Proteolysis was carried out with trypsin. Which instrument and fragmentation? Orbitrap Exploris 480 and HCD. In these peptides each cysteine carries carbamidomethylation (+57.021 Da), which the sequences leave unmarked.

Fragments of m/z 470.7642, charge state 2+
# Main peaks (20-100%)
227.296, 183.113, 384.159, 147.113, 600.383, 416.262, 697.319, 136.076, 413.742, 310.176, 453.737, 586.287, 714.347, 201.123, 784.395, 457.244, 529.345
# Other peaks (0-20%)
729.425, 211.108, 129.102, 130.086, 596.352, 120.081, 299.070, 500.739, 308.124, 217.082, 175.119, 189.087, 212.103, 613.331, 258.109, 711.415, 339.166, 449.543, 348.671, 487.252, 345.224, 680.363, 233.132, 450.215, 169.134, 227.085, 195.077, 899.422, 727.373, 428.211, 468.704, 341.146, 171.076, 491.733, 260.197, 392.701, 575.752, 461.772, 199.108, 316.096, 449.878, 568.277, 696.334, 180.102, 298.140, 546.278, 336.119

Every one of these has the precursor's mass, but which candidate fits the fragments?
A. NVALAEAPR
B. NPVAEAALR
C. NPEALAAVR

Answer: C

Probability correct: 99%
Fragment matches: 175.119 (y1), 195.077 (b2-NH3), 212.103 (b2), 341.146 (b3), 345.224 (y3), 413.742 (y8++), 416.262 (y4), 529.345 (y5), 600.383 (y6), 711.415 (y7-H2O), 729.425 (y7)